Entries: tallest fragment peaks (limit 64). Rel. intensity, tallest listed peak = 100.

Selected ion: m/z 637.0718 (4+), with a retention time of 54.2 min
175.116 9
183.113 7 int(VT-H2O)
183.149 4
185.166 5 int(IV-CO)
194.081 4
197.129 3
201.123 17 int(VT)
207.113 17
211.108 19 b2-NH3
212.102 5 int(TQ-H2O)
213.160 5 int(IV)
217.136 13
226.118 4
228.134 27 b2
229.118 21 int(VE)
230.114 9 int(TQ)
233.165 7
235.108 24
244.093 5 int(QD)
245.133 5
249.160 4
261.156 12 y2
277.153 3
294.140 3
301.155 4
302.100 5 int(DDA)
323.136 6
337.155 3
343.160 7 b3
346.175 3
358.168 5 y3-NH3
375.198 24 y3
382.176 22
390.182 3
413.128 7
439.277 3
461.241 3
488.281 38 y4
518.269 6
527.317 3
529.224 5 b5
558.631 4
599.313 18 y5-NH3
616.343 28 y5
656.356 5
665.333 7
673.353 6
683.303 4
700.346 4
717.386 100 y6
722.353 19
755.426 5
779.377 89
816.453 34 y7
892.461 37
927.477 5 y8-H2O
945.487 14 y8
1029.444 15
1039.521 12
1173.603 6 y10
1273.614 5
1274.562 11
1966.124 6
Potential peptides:
1. VQDDASTEEGKIVEVEVTQLNNK, 99%
Mods: none; Chemical formula: C106H177N29O43; Calculated mass: 2544.2555 Da; Explained intensity: 52%; Observed mass: 2544.258 Da
Probable second peptide in the scan: AYFLGGFGSAQR [z=2] - b2 235.108, b3 382.176, y5 518.269, y6 665.333, y7 722.353, y8 779.377, y9 892.461, y10 1039.521

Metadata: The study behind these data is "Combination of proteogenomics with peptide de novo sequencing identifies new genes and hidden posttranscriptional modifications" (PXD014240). Source organism: Sordaria macrospora. Sample conditions: strain: R19027 (wild type); genotype: wild type; genome: PRJNA391581; material: mycelium; time: 7 days; medium: BMM liquid medium; method: trypsin digestion, pH 8. Digest: trypsin.